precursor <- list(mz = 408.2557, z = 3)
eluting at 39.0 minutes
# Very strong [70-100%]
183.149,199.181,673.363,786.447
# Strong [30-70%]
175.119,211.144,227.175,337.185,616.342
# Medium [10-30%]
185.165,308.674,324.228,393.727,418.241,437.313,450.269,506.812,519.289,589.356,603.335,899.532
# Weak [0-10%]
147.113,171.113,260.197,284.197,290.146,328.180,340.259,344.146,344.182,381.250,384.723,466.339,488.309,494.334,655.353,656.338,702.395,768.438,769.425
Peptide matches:
  PIIILGPTKDR - confident
Mods: none | Theoretical neutral mass: 1221.7445 Da | Bond coverage: 9 of 10 | Protein match: Disks large homolog 4 (Dlg4, Q62108) | Location: 536-546 | Protein's organism: Mus musculus
Matched peaks:
ion	m/z
y(6)+	673.363
a(2)+	183.149
y(7)+	786.447
internal-II-CO	199.181
internal-II	227.175
y(5)+	616.342
b(2)+	211.144
y(6)++	337.185
y(1)+	175.119
y(4)+	519.289
b(3)+	324.228
y(7)++	393.727
y(8)+	899.532
y(5)++	308.674
y(8)++	450.269
y(3)+	418.241
y(9)++	506.812
b(4)+	437.313
y(2)+	290.146
internal-III	340.259
y(6)-H2O+	655.353
y(7)-H2O+	768.438
internal-ILG	284.197
y(6)-H2O++	328.180
y(7)-H2O++	384.723
y(6)-NH3+	656.338
y(7)-NH3+	769.425
internal-ILGP	381.250
internal-LG	171.113

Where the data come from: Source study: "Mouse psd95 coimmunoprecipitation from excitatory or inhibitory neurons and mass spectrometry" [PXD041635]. The sample material stems from Mus musculus. The proteins were cleaved with trypsin. Which instrument and fragmentation? LTQ and HCD.